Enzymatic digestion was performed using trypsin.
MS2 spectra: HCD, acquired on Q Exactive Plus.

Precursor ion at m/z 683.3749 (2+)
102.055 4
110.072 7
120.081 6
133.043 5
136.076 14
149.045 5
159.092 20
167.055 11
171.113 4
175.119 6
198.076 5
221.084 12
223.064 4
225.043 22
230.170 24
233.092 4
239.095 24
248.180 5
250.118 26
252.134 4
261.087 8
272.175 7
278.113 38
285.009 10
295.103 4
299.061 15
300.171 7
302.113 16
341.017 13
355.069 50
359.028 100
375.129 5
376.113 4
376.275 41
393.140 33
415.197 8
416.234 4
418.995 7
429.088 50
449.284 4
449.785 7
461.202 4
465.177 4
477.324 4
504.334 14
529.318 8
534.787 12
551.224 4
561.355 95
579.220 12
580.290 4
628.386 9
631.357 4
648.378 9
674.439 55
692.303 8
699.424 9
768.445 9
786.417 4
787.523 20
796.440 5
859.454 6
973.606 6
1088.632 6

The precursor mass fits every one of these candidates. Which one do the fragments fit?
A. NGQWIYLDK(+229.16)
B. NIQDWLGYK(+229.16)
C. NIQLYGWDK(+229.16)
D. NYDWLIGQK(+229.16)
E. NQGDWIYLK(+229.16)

Option D: NYDWLIGQK(+229.16). Matched b and y ion counts: 1 for A, 1 for B, 1 for C, 11 for D and 1 for E.

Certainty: secure
Explained peaks:
ion	m/z
immonium Y	136.076
immonium W	159.092
internal-IG	171.113
cleaved tag	230.170
a2	250.118
b2-NH3	261.087
internal-WL-CO	272.175
b2	278.113
internal-WL	300.171
internal-DW	302.113
b3-H2O	375.129
b3-NH3	376.113
y1	376.275
b3	393.140
internal-DWL	415.197
internal-YDW	465.177
y2	504.334
a4	551.224
y3	561.355
b4	579.220
y4	674.439
b5	692.303
y5	787.523
y6	973.606
y7	1088.632